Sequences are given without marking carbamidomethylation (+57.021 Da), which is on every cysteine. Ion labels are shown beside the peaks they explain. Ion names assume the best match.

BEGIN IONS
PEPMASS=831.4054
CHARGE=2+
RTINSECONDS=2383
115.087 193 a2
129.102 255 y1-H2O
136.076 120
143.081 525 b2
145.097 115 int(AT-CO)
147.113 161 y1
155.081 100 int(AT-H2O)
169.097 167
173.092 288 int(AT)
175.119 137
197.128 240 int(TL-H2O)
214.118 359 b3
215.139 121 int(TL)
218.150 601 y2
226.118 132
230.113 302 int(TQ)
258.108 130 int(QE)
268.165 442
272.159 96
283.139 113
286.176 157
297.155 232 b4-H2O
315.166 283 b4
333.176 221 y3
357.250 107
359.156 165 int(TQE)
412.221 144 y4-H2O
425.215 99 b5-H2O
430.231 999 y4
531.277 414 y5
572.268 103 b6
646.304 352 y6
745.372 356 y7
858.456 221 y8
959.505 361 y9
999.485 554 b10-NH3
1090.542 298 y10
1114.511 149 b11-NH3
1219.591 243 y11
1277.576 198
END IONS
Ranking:
- AAATQEMTLVDTPN[Deamidated]AK, high, 99%
Modifications: deamidation on N14 | Chemical formula: C69H116N18O27S | Precursor error: -0.9 ppm | Matched intensity: 84% | Cleavages seen: 14 of 15 | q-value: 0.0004 | Source protein: Proline--tRNA ligase (proS, Q8X8W2)

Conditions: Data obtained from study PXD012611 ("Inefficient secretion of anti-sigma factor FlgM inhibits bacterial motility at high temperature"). The sample under study is from Escherichia coli. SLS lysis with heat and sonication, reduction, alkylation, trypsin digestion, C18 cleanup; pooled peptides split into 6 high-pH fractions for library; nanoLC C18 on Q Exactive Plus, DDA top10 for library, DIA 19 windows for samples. Experimental condition: run type: fraction series; material: cells; pool: peptides of all growth temperatures (37°C and 42°C); extract: high pH reversed-phase peptide fraction. The proteins had been digested by trypsin.